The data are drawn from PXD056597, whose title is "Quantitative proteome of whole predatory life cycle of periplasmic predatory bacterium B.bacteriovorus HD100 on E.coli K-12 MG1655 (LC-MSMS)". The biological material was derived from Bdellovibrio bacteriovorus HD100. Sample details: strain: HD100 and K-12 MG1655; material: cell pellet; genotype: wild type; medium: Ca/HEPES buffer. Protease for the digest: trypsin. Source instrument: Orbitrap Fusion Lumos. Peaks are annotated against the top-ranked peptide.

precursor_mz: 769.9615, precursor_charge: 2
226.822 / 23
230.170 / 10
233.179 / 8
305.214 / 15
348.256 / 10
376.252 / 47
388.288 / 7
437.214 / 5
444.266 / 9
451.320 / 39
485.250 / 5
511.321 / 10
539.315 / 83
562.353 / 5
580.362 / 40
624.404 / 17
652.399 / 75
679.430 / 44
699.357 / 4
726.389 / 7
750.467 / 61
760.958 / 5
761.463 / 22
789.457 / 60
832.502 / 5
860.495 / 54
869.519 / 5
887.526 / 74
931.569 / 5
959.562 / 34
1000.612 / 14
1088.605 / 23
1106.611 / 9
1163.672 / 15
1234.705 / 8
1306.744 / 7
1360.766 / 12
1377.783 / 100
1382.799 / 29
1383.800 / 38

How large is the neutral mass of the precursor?
The m/z less the proton mass (1.00728), all multiplied by 2, is 1537.908 Da.

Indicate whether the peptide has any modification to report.
Yes. To report: a TMTpro tag on the N-terminus and a TMTpro tag on K8.

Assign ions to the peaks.
ion	m/z
b2	539.32
b3	652.40
y5	887.53
y4	750.47
b4	789.46
b5	860.50
b1	376.25
y3	679.43
y2	580.36
y1	451.32
b6	959.56
b7	1088.61
a4	761.46
a3	624.40
y7	1163.67
whole tag	305.21
y6	1000.61
a1	348.26
a2	511.32
y5^2	444.27
parent-H2O^2	760.96
a6	931.57
y2-H2O	562.35
a5	832.50
YIHA internal	485.25
HAVE internal	437.21
y5-H2O	869.52

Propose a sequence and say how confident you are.
(tmtpro)-AYIHAVEK(tmtpro)
Confidence in the match: high, 99%

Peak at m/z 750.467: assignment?
m/z: 750.467 | Ion: y4 | Description: the last 4 residues (AVEK), charge 1+

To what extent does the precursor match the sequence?
m/z (calc) = 769.9630; error = -1.9 ppm.